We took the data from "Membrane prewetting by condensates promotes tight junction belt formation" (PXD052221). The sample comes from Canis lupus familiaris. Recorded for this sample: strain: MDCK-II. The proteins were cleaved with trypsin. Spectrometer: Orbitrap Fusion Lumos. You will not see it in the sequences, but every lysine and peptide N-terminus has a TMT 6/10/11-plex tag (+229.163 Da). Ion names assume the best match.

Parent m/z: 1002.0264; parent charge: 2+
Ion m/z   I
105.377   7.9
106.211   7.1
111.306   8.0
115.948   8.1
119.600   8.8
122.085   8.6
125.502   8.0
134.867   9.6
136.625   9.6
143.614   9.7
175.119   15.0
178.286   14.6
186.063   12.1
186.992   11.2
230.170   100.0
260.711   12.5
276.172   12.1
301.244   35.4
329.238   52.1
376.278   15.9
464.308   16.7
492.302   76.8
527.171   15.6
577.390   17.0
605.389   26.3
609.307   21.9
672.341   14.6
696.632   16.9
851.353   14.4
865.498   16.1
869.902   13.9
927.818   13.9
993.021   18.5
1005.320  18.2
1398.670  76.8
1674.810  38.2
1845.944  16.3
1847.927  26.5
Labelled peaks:
175.119: y1 +R
1398.670: y11
1674.810: y13 +YL
329.238: b1 +V
492.302: b2 +Y
605.389: b3 +L
865.498: b5 +PY
301.244: a1
464.308: a2
577.390: a3
993.021: parent-H2O++
230.170: whole tag
What it could be:
  VYLPYVTNQTYQER: 90%
Mods: only the fixed ones; Monoisotopic mass: 2002.0363 Da; Error: +1.0 ppm; Share of listed intensity explained: 59%; Bond coverage: 5 of 13; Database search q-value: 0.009; Residues whose order the peaks leave open: P4-Y5, V6-E13